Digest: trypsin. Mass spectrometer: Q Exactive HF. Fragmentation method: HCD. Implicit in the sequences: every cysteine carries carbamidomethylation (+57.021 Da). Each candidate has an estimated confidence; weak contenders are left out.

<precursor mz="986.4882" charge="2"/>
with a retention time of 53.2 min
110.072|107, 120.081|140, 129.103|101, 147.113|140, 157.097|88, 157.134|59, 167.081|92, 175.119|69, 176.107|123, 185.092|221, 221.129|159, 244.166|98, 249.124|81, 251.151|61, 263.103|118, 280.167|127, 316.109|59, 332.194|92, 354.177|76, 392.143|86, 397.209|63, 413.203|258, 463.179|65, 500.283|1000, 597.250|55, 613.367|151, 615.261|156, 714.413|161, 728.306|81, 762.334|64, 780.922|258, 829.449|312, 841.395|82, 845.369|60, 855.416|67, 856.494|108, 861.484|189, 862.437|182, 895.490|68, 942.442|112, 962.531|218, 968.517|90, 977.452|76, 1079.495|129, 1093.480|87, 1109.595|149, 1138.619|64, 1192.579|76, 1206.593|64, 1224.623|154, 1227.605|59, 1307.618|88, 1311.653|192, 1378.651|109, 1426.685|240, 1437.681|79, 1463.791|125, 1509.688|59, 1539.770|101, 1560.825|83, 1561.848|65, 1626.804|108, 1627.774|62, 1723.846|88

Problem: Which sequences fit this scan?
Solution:
  FTPSLDSDFTFTLPAGQK (very high, 99%)

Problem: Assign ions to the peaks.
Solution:
ion	m/z
y(5)	500.28
internal PSLD	413.20
y(13)	1426.69
internal PS	185.09
y(9)	962.53
y(12)	1311.65
y(8)	861.48
y(16)^2+	862.44
y(7)	714.41
a(2)	221.13
internal PSLDSD	615.26
y(11)	1224.62
y(6)	613.37
y(10)	1109.60
y(1)	147.11
immonium F	120.08
internal DF	263.10
y(15)	1626.80
y(1)-H2O	129.10
y(14)	1539.77
internal PS-H2O	167.08
y(3)	332.19
internal PS-CO	157.10
y(16)	1723.85
b(10)-H2O	1093.48
b(2)	249.12
internal PAGQ	354.18
b(8)-H2O	845.37

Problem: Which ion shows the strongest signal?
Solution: Assignment for m/z 500.283: y(5), i.e. the last 5 residues (PAGQK), charge 1+.

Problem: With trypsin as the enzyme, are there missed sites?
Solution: There are none.